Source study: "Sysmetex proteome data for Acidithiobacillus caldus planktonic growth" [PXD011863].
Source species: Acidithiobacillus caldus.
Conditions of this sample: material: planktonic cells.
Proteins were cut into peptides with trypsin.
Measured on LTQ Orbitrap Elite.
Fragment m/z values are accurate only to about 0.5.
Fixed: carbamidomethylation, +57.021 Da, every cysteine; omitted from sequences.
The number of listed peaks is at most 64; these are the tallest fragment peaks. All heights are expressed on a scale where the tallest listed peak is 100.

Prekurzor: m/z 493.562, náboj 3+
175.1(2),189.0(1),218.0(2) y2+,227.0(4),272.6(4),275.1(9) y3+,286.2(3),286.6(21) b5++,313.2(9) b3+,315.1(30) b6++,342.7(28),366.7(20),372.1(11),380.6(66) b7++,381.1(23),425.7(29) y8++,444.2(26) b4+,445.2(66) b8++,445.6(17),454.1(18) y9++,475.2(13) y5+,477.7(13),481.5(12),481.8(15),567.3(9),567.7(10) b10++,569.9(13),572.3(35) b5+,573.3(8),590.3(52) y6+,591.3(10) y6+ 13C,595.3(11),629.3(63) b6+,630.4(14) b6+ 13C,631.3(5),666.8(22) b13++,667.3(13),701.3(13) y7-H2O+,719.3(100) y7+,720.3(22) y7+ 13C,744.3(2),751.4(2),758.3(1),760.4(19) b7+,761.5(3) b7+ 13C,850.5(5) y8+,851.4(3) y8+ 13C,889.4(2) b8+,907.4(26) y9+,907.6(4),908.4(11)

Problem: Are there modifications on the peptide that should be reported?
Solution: No modifications to list.

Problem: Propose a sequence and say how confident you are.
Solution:
1. RGVMQGMEDEAGAK	99%

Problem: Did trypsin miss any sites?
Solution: Missed after R1; count 1.

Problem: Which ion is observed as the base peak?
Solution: Peak m/z 719.3 -> y7+: the last 7 residues (EDEAGAK), charge 1+.

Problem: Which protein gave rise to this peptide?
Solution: Elongation factor G (fusA, A0A1E7YXP9), residues 634 to 647.